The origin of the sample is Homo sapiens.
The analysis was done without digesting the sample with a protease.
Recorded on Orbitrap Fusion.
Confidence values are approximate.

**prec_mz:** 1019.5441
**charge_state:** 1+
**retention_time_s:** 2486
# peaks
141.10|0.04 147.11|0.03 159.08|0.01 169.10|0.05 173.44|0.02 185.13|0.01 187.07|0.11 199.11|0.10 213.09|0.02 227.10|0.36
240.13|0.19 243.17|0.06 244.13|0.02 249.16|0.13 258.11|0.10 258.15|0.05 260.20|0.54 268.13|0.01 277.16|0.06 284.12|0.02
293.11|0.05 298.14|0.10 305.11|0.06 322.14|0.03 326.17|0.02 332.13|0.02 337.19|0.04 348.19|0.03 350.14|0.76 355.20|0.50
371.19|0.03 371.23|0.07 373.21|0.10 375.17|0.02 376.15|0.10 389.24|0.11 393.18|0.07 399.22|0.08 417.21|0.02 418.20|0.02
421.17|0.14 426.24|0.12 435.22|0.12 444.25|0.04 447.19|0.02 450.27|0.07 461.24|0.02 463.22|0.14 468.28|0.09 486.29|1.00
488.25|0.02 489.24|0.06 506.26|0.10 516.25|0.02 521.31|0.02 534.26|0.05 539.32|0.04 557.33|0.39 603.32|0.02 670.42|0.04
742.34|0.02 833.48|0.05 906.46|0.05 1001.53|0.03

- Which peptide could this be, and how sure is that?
  GEYIAPEKI (prob. 0.99)

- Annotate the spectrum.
  260.20 = y2, 389.24 = y3, 486.29 = y4, 557.33 = y5, 670.42 = y6, 833.48 = y7, 187.07 = b2, 350.14 = b3, 463.22 = b4, 534.26 = b5, 371.23 = y3-H2O, 468.28 = y4-H2O, 539.32 = y5-H2O, 516.25 = b5-H2O, 742.34 = b7-H2O, 159.08 = a2, 322.14 = a3, 435.22 = a4, 506.26 = a5, 1001.53 = prec-H2O, 141.10 = internal-AP-CO, 169.10 = internal-AP, 185.13 = internal-IA, 199.11 = internal-PE-CO, 227.10 = internal-PE, 240.13 = internal-EK-H2O, 249.16 = internal-YI-CO, 258.15 = internal-EK, 277.16 = internal-YI, 293.11 = internal-EY, 298.14 = internal-APE, 337.19 = internal-PEK-H2O, 348.19 = internal-YIA, 355.20 = internal-PEK, 426.24 = internal-APEK

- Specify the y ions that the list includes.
  y2, y3, y4, y5, y6 and y7.

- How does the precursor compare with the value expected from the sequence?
  The expected m/z is 1019.5408, making the error +3.2 ppm.

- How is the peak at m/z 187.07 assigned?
  m/z 187.07 is b2: the first 2 residues (GE), charge 1+.

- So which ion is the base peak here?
  The signal at m/z 486.29 is annotated y4: the last 4 residues (PEKI), charge 1+.